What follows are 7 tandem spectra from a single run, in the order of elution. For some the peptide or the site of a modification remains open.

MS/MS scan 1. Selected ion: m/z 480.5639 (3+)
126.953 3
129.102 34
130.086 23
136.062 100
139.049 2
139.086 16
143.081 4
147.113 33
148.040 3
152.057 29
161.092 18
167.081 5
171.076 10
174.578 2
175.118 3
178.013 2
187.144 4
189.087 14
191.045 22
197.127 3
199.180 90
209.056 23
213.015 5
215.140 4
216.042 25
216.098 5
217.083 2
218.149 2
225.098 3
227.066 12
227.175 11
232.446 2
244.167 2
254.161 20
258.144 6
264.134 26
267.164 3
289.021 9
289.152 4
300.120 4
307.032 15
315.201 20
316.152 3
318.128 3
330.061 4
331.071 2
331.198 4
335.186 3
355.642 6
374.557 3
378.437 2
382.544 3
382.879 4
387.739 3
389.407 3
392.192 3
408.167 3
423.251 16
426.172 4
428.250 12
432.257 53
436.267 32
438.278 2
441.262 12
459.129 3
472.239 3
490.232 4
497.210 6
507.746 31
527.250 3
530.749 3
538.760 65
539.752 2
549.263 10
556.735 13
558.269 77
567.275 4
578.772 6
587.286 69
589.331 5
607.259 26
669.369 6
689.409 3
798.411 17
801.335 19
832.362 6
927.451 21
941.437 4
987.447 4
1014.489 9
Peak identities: 147.11 -> y1, 218.15 -> y2, 315.20 -> y3, 556.74 -> y9++, 607.26 -> y10++, 227.18 -> b2, 129.10 -> y1-H2O, 130.09 -> y1-NH3, 669.37 -> y6-H3PO4, 335.19 -> y6-H3PO4++, 798.41 -> y7-H3PO4, 927.45 -> y8-H3PO4, 1014.49 -> y9-H3PO4, 507.75 -> y9-H3PO4++, 558.27 -> y10-H3PO4++, 199.18 -> a2, 300.12 -> int TSE-H2O, 318.13 -> int TSE
Proposed sequence: LITSEEERS(+79.97)PAK (confidence 98%)

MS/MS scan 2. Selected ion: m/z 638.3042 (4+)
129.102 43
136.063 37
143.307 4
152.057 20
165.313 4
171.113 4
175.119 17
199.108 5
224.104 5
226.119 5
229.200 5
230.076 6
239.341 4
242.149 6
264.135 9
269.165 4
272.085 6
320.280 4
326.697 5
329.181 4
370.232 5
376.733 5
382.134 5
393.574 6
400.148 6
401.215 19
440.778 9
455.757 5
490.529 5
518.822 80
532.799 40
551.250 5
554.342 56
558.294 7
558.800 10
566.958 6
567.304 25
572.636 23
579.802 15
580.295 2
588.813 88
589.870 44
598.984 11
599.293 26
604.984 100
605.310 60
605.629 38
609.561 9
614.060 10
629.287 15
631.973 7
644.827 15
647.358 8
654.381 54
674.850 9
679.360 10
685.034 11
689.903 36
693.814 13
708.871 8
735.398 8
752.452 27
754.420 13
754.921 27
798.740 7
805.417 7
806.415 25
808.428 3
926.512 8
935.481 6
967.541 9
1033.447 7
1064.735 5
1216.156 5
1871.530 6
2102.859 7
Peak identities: 175.12 -> y1, 752.45 -> y7, 376.73 -> y7++, 440.78 -> y8++, 518.82 -> y10++, 554.34 -> y11++, 393.57 -> y12+++, 654.38 -> y13++, 689.90 -> y14++, 754.42 -> y15++, 685.03 -> y20+++, 272.09 -> b3-H3PO4, 400.15 -> b4-H3PO4, 226.12 -> int PAG, 329.18 -> int KEA
Proposed sequence: SS(+79.97)DQDSTNKEAEAAGVKPAGVRPR (confidence 40%) / S(+79.97)SDQDSTNKEAEAAGVKPAGVRPR (confidence 35%) / SSDQDS(+79.97)TNKEAEAAGVKPAGVRPR (confidence 10%)
The doubt is over which residue is modified.

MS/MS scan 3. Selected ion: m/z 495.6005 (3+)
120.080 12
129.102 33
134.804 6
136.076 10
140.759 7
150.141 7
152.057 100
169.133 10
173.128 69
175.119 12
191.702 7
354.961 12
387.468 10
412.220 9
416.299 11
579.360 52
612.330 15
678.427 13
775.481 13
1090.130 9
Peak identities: 175.12 -> y1, 416.30 -> y3, 579.36 -> y4, 678.43 -> y5, 775.48 -> y6, 612.33 -> b6-H3PO4, 136.08 -> imm. Y
Proposed sequence: S(+79.97)IKSDVPVYLKR (confidence 60%) / SIKS(+79.97)DVPVYLKR (confidence 30%)
The doubt is over which residue is modified.

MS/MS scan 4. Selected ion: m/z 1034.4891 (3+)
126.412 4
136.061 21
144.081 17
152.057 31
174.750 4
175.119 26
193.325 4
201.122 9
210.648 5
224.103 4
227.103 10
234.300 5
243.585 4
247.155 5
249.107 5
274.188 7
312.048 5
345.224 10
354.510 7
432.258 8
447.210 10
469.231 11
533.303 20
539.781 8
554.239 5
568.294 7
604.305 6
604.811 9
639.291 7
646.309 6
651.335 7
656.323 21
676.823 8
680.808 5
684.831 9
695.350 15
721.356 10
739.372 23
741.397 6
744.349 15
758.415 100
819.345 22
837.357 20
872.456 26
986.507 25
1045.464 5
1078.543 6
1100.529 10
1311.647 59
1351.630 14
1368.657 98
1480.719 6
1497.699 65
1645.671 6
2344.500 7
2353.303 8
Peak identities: 175.12 -> y1, 274.19 -> y2, 345.22 -> y3, 432.26 -> y4, 533.30 -> y5, 758.42 -> y7, 872.46 -> y8, 986.51 -> y9, 1100.53 -> y10, 1311.65 -> y12, 656.32 -> y12++, 1368.66 -> y13, 684.83 -> y13++, 1497.70 -> y14, 837.36 -> b8, 741.40 -> y7-NH3, 1351.63 -> y13-NH3, 224.10 -> b3-H3PO4, 739.37 -> b8-H3PO4, 819.35 -> b8-H2O, 1078.54 -> b11-H3PO4, 539.78 -> b11-H3PO4++, 604.31 -> b12-H3PO4++, 744.35 -> b14-H2O++, 201.12 -> int VT, 227.10 -> int PE, 469.23 -> int PEIE, 568.29 -> int PEIEV, 604.81 -> b12-H3PO4++ iso1
Proposed sequence: S(+79.97)PGSNSKVPEIEVTVEGPNNNNPQTSAVR (confidence 60%) / SPGS(+79.97)NSKVPEIEVTVEGPNNNNPQTSAVR (confidence 20%) / SPGSNS(+79.97)KVPEIEVTVEGPNNNNPQTSAVR (confidence 20%)
The doubt is over which residue is modified.

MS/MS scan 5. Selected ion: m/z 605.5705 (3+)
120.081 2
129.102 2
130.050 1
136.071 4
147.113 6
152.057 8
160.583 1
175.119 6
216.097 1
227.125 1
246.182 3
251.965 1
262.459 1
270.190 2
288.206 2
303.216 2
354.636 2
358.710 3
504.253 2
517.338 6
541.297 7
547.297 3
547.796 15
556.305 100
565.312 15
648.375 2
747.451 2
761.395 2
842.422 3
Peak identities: 147.11 -> y1, 246.18 -> y2, 517.34 -> y5, 648.38 -> y6, 130.05 -> b1, 129.10 -> y1-H2O
Proposed sequence: (+42.01)-SDQDHS(+79.97)MDEMTAVVK (confidence 80%) / (+42.01)-S(+79.97)DQDHSMDEMTAVVK (confidence 10%)
The doubt is over which residue is modified.

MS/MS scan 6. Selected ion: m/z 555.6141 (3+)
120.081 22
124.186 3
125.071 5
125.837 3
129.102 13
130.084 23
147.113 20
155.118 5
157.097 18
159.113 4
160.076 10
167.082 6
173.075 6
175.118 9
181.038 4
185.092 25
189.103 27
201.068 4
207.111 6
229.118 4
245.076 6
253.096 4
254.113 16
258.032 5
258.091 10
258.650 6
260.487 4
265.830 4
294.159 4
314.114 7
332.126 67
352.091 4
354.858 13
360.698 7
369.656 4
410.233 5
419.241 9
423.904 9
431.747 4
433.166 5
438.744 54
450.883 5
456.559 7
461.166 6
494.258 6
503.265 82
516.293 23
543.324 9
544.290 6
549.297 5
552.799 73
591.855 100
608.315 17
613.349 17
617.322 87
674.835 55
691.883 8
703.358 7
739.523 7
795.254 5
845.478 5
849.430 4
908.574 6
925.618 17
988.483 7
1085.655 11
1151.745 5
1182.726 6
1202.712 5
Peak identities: 147.11 -> y1, 739.52 -> y6, 925.62 -> y8, 1085.66 -> y9, 543.32 -> y9++, 591.86 -> y10++, 185.09 -> b2, 352.09 -> b3, 129.10 -> y1-H2O, 130.08 -> y1-NH3, 691.88 -> y12-H3PO4++, 167.08 -> b2-H2O, 254.11 -> b3-H3PO4, 157.10 -> a2
Proposed sequence: SPS(+79.97)MPC(+57.02)SVIRPILK (confidence 90%) / S(+79.97)PSMPC(+57.02)SVIRPILK (confidence 10%)
The doubt is over which residue is modified.

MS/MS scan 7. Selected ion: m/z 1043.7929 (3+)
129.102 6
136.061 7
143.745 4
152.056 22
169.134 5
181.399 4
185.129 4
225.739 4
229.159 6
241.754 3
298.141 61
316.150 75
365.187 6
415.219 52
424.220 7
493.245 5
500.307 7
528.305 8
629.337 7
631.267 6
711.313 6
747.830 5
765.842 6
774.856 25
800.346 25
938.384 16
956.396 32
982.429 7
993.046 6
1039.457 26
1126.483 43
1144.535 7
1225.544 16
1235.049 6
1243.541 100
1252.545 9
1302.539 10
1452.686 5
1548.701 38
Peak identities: 365.19 -> y3, 711.31 -> y6, 982.43 -> y9, 1039.46 -> y10, 1126.48 -> y11, 1225.54 -> y12, 1548.70 -> y15, 774.86 -> y15++, 316.15 -> b3, 415.22 -> b4, 528.31 -> b5, 129.10 -> y1-H2O, 765.84 -> y15-H2O++, 1252.55 -> y25-H3PO4++, 298.14 -> b3-H2O, 500.31 -> a5, 424.22 -> int PPTQ
Proposed sequence: DSLVLPPTQSSSDSS(+79.97)PPEVSGPSSSQMSMK (confidence 25%) / DSLVLPPTQS(+79.97)SSDSSPPEVSGPSSSQMSMK (confidence 15%) / DSLVLPPTQSS(+79.97)SDSSPPEVSGPSSSQMSMK (confidence 15%) / DSLVLPPTQSSS(+79.97)DSSPPEVSGPSSSQMSMK (confidence 15%)
The doubt is over which residue is modified.

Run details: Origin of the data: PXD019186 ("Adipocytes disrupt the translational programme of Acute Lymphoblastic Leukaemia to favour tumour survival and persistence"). Organism(s): Homo sapiens. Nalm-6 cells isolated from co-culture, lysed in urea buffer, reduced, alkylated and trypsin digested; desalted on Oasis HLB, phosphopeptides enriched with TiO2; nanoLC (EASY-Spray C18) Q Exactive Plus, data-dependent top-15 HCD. Experimental condition: strain: Nalm-6; material: leukaemia cells isolated from co-culture; health: acute lymphoblastic leukaemia; medium: RPMI 1640 with 10% FBS; extract: phosphopeptides (TiO2 enrichment). enzyme=trypsin.